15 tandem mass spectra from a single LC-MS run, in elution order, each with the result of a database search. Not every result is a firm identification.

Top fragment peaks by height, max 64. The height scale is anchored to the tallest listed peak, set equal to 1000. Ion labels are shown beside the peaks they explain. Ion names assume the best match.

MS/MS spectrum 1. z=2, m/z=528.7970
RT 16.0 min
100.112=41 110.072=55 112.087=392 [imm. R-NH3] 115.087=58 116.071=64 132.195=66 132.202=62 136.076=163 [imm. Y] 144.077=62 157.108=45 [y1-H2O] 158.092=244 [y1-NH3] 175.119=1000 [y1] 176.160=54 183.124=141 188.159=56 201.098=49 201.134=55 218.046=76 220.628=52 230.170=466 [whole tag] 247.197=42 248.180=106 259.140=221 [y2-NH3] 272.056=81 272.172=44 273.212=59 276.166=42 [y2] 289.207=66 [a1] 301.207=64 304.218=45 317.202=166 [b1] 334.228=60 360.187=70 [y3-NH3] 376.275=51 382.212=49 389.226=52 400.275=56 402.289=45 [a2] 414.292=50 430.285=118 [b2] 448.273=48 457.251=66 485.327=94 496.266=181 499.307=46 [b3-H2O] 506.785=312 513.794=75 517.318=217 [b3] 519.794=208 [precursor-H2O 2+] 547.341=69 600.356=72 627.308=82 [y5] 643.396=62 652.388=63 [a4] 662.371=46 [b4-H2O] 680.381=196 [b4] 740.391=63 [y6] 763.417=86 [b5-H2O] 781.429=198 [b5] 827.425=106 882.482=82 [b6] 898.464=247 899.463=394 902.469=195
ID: [TMT6plex]-SISYTTR
Confidence: confident
Alternatives: nothing close
Theoretical neutral mass: 1055.5814 Da
Share of listed intensity explained: 55%
Residues whose order the peaks leave open: none

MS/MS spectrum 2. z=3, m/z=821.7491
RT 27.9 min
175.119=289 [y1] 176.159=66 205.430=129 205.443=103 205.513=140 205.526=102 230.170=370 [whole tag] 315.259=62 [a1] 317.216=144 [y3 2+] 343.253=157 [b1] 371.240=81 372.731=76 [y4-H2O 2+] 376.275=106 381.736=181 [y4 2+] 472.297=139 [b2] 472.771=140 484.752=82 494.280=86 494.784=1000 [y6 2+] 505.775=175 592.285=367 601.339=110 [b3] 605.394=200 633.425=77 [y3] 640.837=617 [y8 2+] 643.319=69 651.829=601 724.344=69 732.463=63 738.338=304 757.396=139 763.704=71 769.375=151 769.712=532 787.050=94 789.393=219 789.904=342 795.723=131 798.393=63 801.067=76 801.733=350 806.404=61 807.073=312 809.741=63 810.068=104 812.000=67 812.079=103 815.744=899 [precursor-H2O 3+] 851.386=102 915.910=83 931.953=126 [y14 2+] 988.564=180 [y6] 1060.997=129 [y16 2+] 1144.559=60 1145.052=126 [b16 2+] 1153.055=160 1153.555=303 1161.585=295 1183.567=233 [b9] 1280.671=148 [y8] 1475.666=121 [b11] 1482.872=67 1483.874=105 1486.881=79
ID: [TMT6plex]-IEEGSTSLDYEPEETK[TMT6plex]R with a sodium ion in place of a proton (+21.982 Da) (unlocalised)
Confidence: fairly confident
Alternatives: nothing close

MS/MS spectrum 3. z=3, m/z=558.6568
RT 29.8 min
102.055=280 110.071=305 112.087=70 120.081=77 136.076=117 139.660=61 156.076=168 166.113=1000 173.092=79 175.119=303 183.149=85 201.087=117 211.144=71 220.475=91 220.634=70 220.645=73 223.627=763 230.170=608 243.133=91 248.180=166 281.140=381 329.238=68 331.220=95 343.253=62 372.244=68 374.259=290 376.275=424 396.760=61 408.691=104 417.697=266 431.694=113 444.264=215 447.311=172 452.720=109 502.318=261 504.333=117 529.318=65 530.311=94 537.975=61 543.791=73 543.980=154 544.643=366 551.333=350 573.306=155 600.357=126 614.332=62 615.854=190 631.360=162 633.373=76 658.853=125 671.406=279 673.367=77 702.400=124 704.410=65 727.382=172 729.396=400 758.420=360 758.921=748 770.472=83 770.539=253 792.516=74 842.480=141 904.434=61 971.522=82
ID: unknown

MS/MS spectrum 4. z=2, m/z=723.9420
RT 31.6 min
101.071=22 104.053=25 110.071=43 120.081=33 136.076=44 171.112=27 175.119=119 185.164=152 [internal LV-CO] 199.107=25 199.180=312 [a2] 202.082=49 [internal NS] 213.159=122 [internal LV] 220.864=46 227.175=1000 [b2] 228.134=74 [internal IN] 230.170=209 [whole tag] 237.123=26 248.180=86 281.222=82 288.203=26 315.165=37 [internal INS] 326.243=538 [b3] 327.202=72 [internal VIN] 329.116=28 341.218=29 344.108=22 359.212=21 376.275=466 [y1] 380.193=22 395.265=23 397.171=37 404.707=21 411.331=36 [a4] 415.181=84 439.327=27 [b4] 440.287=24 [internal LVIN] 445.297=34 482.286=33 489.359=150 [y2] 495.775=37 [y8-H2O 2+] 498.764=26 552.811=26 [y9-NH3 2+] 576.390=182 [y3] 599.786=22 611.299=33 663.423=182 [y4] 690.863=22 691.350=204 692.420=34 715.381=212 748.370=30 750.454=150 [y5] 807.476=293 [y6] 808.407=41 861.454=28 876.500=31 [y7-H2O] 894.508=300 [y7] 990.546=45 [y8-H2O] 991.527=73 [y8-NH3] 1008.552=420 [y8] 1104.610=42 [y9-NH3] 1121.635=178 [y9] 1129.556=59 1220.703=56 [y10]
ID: ILVINSGSSSIK[TMT6plex]
Confidence: confident
Alternatives: nothing close
Theoretical neutral mass: 1445.8656 Da
Share of listed intensity explained: 76%
Residues whose order the peaks leave open: none

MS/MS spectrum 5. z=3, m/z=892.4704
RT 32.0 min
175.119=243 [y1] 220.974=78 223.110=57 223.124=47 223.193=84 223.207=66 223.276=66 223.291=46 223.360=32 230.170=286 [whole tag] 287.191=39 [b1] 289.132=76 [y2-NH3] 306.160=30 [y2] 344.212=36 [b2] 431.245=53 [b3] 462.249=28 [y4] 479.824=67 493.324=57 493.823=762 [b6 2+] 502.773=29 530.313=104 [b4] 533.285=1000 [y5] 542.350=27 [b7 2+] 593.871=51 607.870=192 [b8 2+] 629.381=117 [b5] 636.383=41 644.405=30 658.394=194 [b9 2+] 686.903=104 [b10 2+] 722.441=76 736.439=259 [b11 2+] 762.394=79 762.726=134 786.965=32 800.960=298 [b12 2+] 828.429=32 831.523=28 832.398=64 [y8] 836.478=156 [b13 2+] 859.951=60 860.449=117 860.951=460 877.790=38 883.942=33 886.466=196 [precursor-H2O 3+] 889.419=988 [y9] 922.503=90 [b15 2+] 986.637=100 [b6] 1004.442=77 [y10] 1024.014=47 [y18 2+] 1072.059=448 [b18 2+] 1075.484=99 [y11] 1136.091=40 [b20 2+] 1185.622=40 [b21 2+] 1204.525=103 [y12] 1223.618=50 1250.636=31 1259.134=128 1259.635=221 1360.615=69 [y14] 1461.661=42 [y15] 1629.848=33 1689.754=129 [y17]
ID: [TMT6plex]-GGSVVK[TMT6plex]PMTGVEADGPSDAGVMR
Confidence: confident
Alternatives: nothing close
Theoretical neutral mass: 2674.3824 Da
Share of listed intensity explained: 74%
Residues whose order the peaks leave open: P16-D18

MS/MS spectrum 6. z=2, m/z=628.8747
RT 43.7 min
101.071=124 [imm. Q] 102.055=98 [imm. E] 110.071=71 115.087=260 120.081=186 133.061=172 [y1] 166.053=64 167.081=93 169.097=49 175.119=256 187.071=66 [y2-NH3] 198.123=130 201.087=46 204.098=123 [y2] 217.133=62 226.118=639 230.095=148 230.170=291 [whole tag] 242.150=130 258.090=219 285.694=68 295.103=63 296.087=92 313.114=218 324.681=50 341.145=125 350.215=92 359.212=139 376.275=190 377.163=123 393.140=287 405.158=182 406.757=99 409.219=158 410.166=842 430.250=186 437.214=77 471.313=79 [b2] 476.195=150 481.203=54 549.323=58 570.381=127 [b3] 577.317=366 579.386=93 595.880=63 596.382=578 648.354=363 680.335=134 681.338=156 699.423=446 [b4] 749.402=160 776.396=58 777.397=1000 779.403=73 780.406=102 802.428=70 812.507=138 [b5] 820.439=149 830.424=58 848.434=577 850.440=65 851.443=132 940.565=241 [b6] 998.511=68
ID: [TMT6plex]-QIVELQLAN
Confidence: fairly confident
Alternatives: nothing close
Theoretical neutral mass: 1255.7339 Da
Share of listed intensity explained: 16%
Residues whose order the peaks leave open: Q1-I2

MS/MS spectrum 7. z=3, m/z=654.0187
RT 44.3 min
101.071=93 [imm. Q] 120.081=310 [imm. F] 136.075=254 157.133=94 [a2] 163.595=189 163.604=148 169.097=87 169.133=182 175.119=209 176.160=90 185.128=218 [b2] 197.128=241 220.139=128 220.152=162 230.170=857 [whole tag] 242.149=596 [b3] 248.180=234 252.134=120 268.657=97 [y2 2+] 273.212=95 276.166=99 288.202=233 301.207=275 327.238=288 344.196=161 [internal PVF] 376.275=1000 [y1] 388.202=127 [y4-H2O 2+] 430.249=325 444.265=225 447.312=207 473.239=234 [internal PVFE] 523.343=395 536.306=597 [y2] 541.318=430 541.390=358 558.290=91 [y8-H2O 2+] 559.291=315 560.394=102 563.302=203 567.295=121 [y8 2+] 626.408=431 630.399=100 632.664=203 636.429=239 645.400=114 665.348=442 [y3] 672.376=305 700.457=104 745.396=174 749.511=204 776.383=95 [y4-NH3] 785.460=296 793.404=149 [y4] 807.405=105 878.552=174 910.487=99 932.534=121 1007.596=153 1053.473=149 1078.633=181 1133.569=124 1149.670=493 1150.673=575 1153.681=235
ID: LAGLPVFEPATAQEC[Carbamidomethyl]K[TMT6plex]
Confidence: fairly confident
Alternatives: nothing close
Theoretical neutral mass: 1959.0338 Da
Share of listed intensity explained: 34%
Residues whose order the peaks leave open: L1-A2, L4-E8, P9-A12

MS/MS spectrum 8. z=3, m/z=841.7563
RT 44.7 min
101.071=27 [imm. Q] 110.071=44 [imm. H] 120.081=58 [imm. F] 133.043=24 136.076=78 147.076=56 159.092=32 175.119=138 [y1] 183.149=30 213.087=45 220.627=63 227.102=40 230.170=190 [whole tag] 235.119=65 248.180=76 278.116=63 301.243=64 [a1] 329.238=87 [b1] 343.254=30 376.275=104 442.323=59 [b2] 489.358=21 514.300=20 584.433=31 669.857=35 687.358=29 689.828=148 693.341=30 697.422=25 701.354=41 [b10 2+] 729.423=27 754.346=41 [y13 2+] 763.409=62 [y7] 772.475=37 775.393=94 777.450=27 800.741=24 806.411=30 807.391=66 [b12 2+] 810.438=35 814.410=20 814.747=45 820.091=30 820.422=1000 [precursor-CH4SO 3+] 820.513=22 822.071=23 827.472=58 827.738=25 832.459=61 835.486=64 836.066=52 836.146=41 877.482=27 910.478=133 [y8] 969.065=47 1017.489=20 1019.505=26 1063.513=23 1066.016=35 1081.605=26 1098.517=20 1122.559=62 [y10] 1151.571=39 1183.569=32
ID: [TMT6plex]-VLGIM[Oxidation]QEEPHPDFPGVSTFR with a sodium ion in place of a proton (+21.982 Da); the site is not settled
Confidence: tentative
Alternatives: nothing close

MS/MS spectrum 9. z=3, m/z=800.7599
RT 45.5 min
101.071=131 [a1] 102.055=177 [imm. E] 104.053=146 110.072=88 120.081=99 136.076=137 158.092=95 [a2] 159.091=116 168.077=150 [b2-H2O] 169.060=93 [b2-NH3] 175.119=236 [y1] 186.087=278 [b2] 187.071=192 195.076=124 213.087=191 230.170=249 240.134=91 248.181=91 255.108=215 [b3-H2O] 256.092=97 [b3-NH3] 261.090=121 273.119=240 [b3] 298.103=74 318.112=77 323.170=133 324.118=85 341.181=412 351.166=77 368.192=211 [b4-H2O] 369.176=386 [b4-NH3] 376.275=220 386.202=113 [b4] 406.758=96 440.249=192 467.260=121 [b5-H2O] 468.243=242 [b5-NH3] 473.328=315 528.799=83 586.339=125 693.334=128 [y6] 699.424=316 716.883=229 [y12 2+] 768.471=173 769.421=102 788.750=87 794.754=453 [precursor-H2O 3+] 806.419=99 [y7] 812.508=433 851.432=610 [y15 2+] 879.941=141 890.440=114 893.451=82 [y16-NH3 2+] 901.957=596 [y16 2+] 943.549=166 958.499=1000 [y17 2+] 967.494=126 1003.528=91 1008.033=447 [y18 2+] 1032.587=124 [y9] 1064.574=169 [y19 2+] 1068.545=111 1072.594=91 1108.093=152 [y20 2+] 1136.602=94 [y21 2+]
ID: QGSLVITPGDREDIILSC[Carbamidomethyl]LASR
Confidence: confident
Alternatives: nothing close
Theoretical neutral mass: 2399.2479 Da
Share of listed intensity explained: 56%
Residues whose order the peaks leave open: P8-D10, R11-D13, S17-S21

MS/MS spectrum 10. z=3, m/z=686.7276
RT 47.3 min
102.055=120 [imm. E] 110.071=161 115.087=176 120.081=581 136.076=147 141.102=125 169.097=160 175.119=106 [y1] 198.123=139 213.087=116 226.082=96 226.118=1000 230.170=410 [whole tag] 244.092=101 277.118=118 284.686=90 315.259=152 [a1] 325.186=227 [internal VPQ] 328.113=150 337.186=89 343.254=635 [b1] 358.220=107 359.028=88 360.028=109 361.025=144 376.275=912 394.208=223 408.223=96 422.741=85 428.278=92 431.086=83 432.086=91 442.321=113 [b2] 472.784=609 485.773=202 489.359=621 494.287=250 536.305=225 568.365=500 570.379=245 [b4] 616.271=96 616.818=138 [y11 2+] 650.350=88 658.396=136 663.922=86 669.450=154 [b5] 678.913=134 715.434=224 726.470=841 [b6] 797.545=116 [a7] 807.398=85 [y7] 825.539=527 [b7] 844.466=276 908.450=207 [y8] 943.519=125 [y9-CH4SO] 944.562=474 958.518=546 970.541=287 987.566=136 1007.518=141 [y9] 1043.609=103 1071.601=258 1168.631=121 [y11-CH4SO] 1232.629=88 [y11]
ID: [TMT6plex]-IVAGVGVPQVTAIM[Oxidation]EATR with an M+1 precursor
Confidence: confident
Alternatives: nothing close
Theoretical neutral mass: 2056.1554 Da
Share of listed intensity explained: 30%
Residues whose order the peaks leave open: A3-G4, P8-Q9, A12-T17

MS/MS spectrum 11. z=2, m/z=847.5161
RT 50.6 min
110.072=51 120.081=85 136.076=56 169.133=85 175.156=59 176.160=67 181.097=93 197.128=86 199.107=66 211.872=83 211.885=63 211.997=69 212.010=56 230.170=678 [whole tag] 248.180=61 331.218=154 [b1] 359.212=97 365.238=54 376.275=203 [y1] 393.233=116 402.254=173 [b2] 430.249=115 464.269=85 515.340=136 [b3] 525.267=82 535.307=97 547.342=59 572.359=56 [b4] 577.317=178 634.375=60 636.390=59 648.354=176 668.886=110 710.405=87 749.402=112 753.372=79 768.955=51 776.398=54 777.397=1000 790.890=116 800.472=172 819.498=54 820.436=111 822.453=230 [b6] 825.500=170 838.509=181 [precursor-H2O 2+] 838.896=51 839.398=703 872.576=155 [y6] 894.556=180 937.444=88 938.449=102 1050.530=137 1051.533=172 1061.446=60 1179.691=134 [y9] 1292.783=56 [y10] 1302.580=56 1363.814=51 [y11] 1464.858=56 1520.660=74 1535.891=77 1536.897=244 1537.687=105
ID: [TMT6plex]-TAIGLDAILAQK[TMT6plex] with a sodium ion in place of a proton (+21.982 Da) (unlocalised)
Confidence: fairly confident
Alternatives: nothing close

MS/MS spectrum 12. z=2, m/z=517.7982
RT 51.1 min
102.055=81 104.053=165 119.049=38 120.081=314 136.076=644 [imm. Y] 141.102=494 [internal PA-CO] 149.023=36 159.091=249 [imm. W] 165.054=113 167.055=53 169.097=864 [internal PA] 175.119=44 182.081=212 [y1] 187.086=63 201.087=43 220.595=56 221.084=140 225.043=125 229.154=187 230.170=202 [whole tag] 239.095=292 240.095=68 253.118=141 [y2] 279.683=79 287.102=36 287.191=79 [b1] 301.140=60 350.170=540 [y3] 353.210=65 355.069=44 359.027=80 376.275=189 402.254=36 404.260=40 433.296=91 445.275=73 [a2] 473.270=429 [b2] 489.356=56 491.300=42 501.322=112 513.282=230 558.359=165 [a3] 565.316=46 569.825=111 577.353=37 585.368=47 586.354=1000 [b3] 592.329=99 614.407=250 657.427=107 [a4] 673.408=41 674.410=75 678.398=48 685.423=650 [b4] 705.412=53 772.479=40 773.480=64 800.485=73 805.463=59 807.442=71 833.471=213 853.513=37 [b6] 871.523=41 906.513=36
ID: [TMT6plex]-GWIVPAY
Confidence: confident
Alternatives: nothing close
Theoretical neutral mass: 1033.5800 Da
Share of listed intensity explained: 57%
Residues whose order the peaks leave open: none

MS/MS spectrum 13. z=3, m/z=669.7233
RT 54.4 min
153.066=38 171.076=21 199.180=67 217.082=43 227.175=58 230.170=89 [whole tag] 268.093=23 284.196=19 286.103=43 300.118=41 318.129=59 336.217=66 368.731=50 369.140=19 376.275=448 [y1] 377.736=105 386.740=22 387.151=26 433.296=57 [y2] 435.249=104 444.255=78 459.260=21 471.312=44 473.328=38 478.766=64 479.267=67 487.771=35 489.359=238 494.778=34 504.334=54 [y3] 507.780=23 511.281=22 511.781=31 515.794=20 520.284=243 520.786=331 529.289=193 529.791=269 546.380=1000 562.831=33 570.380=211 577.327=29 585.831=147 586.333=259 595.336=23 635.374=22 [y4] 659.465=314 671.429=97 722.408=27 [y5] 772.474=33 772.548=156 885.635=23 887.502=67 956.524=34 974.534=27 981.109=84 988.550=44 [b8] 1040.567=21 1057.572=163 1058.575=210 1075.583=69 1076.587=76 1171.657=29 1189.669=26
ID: [TMT6plex]-STVATN[Deamidated]IAIALSMAGK[TMT6plex]
Confidence: leaning
Alternatives: nothing close

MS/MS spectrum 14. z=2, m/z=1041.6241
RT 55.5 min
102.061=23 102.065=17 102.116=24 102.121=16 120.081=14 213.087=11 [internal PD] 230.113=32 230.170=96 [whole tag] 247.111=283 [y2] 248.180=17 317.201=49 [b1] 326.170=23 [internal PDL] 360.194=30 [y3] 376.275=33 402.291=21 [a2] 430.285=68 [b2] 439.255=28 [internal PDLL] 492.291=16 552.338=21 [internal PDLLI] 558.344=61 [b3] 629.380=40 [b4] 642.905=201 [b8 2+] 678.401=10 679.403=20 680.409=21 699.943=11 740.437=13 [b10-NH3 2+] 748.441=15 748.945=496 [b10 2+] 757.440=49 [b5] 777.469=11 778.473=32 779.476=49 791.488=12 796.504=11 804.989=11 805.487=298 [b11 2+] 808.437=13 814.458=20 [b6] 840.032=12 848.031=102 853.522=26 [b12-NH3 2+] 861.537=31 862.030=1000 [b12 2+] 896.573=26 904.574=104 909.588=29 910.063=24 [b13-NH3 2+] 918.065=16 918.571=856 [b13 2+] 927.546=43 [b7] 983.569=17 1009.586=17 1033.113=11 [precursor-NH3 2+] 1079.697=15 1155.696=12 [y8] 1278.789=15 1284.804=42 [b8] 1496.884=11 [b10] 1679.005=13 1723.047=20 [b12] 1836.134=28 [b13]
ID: [TMT6plex]-SIQAQGIK[TMT6plex]PDLLIPM
Confidence: confident
Alternatives: nothing close
Theoretical neutral mass: 2081.2324 Da
Share of listed intensity explained: 83%
Residues whose order the peaks leave open: P9-D10, P14-M15

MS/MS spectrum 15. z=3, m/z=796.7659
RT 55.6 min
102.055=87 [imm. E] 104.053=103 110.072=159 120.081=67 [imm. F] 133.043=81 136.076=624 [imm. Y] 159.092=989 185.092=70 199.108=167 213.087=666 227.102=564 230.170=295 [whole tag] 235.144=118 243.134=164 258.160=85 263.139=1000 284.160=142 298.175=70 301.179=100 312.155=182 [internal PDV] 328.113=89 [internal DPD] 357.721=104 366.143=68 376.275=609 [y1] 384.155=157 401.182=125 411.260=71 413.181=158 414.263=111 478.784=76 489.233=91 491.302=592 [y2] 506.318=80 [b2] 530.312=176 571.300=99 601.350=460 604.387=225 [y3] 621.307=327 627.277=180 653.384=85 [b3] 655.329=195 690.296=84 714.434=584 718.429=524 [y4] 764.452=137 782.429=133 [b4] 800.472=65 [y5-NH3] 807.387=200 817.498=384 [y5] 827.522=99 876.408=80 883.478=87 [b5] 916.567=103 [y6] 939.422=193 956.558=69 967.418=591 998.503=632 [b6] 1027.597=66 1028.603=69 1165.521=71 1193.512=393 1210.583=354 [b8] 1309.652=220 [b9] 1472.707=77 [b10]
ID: [TMT6plex]-YLFETDPDVYVVNLDK[TMT6plex]
Confidence: confident
Alternatives: nothing close
Theoretical neutral mass: 2387.2666 Da
Share of listed intensity explained: 37%
Residues whose order the peaks leave open: Y1-L2, P7-D8

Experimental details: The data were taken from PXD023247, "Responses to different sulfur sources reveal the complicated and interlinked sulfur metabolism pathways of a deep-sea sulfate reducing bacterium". The sample derives from Oceanidesulfovibrio marinus. A sulfate-reducing bacterium isolated from deep-sea cold seep sediment was grown in sulfate-reducing medium with different added sulfur sources (sulfate, thiosulfate, sulfite, sulfide) or incubated in situ at a cold seep versus the laboratory, and its proteome was compared by TMT-labelled quantitative proteomics. The runs are high-pH reverse-phase fractions of a pooled TMT-labelled peptide mixture. Sample conditions: run type: fraction series; strain: CS1; material: cells. The protease used was trypsin. These are HCD spectra acquired on Q Exactive Plus.